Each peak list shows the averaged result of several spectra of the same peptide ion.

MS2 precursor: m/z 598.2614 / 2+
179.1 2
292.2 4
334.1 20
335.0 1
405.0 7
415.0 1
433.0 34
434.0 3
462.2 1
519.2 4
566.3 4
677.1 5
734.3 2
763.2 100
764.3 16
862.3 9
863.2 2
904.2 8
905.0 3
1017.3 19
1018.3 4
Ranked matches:
1. DAM(ox)VPM(ox)GGLLC(cam): confident
Mods: oxidation on M3, oxidation on M6 and carbamidomethylation on C11; Chemical formula: C48H82N12O17S3; Calculated mass: 1194.5083 Da; Intensity explained: 93%; Backbone bonds with an ion: 6 of 10; Protein: Tryptophanase (tnaA, P0A853); Protein positions: 271-281
Fragment ions: 292.2 = y2, 334.1 = b3, 415.0 = b4-H2O, 433.0 = b4, 434.0 = b4 13C, 462.2 = y4, 519.2 = y5, 677.1 = b6, 734.3 = b7, 763.2 = y7, 764.3 = y7 13C, 862.3 = y8, 863.2 = y8 13C, 904.2 = b9, 1017.3 = b10, 1018.3 = b10 13C

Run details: The specimen is from Escherichia coli. Fragmentation by CID. Expect fragment mass errors of up to 0.5 m/z.